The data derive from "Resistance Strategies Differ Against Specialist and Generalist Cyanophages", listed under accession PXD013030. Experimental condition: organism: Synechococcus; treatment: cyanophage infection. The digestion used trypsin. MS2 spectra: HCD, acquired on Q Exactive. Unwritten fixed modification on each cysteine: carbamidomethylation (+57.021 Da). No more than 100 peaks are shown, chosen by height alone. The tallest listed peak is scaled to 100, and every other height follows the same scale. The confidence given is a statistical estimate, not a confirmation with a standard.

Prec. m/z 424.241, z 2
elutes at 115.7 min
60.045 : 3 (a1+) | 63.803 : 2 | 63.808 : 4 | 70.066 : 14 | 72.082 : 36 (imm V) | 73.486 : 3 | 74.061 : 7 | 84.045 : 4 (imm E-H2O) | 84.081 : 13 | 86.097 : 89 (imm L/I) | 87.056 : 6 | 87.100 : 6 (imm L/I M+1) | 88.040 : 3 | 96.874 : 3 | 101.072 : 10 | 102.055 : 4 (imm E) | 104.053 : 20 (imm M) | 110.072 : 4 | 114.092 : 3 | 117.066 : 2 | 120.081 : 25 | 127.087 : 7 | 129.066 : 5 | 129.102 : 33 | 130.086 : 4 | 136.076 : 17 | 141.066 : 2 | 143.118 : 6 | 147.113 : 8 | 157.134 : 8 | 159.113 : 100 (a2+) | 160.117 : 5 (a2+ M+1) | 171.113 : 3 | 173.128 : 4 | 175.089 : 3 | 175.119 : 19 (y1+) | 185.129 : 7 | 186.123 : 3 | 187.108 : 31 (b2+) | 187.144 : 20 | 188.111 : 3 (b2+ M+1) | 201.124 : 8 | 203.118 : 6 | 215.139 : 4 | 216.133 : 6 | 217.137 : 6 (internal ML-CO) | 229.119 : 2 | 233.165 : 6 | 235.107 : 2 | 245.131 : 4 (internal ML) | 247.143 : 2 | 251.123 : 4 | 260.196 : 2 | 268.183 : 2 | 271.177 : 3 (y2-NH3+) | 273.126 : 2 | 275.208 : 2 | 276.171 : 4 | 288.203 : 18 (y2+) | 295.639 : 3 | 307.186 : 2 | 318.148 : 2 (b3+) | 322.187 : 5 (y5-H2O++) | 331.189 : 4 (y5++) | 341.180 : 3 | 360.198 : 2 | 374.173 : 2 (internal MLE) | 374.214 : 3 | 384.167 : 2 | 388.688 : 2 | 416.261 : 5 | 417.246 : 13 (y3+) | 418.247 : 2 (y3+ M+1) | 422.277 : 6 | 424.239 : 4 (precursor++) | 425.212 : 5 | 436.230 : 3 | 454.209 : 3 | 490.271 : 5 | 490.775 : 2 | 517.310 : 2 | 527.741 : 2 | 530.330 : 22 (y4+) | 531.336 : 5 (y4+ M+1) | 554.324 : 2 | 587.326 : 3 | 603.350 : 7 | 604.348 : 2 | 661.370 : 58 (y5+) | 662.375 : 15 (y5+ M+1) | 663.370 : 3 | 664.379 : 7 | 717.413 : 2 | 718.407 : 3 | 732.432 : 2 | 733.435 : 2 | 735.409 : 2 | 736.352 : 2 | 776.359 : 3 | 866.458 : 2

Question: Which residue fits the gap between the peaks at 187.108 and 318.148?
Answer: Measured gap 131.040 versus residue mass 131.040: a match to methionine (M).

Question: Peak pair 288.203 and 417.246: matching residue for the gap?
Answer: Peak-to-peak difference 129.043; matches glutamate (E), residue mass 129.043.

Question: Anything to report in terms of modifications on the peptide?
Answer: No modifications to list.

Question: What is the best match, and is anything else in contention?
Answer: SVMLEIR (0.98)

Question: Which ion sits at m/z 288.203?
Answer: Identity of m/z 288.203: y2+ - the last 2 residues (IR), charge 1+.

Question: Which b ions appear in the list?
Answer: b2 and b3.

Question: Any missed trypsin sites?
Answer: None were missed.